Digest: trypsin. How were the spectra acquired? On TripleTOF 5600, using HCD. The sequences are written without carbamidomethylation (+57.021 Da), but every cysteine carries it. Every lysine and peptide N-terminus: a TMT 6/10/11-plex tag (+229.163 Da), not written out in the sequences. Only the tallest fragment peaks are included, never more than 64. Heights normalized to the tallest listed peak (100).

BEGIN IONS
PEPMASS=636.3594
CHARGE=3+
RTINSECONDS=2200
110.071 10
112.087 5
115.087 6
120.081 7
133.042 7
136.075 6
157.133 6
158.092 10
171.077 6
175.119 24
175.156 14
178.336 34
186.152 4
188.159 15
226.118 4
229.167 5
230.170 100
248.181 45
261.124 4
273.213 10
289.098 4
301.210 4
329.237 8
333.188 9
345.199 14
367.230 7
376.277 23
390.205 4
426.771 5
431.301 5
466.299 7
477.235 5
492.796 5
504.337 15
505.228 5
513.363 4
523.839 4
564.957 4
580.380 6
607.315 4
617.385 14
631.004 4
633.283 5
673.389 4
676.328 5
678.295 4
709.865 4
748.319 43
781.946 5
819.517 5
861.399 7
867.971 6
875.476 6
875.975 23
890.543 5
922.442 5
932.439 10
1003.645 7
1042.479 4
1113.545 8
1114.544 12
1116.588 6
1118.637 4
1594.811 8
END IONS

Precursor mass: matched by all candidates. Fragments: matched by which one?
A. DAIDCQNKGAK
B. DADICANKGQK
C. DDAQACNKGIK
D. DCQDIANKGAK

Result: D, DCQDIANKGAK. Matched b and y ions: 6 for A, 4 for B, 4 for C and 12 for D.

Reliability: 99%
Ions assigned:
| m/z | ion |
|---|---|
| 376.277 | y1 |
| 504.337 | y3 |
| 431.301 | y4(2+) |
| 523.839 | y6(2+) |
| 580.380 | y7(2+) |
| 781.946 | y10(2+) |
| 345.199 | b1 |
| 505.228 | b2 |
| 633.283 | b3 |
| 748.319 | b4 |
| 861.399 | b5 |
| 932.439 | b6 |
| 477.235 | a2 |
| 133.042 | imm(C(cam)) |
| 230.170 | tag ion |